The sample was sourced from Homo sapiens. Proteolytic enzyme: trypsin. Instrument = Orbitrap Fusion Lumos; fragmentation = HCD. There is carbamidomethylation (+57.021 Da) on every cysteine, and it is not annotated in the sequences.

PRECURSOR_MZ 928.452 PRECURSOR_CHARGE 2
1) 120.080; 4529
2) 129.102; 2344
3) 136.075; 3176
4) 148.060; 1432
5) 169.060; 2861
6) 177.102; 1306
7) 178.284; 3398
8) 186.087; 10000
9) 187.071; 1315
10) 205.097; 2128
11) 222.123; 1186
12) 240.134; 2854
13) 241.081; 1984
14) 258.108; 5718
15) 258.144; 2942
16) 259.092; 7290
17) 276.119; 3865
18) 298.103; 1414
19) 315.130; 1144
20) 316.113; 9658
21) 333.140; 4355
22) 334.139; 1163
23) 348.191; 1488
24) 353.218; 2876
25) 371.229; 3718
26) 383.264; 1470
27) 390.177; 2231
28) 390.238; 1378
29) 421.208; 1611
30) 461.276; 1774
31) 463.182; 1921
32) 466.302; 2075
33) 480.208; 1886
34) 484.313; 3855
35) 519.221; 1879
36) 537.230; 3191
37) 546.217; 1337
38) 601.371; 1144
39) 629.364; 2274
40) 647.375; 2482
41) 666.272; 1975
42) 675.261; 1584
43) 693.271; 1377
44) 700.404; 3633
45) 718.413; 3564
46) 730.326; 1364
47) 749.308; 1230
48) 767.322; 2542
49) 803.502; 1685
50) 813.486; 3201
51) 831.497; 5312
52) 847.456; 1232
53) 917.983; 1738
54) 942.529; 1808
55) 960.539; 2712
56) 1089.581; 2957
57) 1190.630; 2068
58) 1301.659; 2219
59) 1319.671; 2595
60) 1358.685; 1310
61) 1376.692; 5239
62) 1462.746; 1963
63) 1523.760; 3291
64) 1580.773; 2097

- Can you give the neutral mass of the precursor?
  1854.889 Da; that is (m/z − 1.00728) times 2.

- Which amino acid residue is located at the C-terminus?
  Glutamate, symbol E.

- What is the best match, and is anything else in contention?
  {"EKLLYAIEETEGFGQE": "99%"}

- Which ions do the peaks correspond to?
  120.08 = immonium F, 136.08 = immonium Y, 148.06 = y1, 169.06 = internal EG-H2O, 177.10 = internal GF-CO, 186.09 = internal GQ, 187.07 = internal EG, 205.10 = internal GF, 240.13 = b2-H2O, 258.11 = y2-H2O, 258.14 = b2, 259.09 = y2-NH3, 276.12 = y2, 315.13 = y3-H2O, 316.11 = y3-NH3, 333.14 = y3, 334.14 = internal EGF, 348.19 = internal LYA, 353.22 = b3-H2O, 371.23 = b3, 390.18 = internal GFGQ, 390.24 = internal LLY, 461.28 = internal LLYA, 463.18 = y4-NH3, 466.30 = b4-H2O, 480.21 = y4, 484.31 = b4, 519.22 = y5-H2O, 537.23 = y5, 629.36 = b5-H2O, 647.38 = b5, 666.27 = y6, 700.40 = b6-H2O, 718.41 = b6, 749.31 = y7-H2O, 767.32 = y7, 803.50 = a7, 813.49 = b7-H2O, 831.50 = b7, 942.53 = b8-H2O, 960.54 = b8, 1089.58 = b9, 1190.63 = b10, 1301.66 = b11-H2O, 1319.67 = b11, 1358.69 = b12-H2O, 1376.69 = b12, 1523.76 = b13, 1580.77 = b14

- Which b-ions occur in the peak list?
  b2, b3, b4, b5, b6, b7, b8, b9, b10, b11, b12, b13 and b14.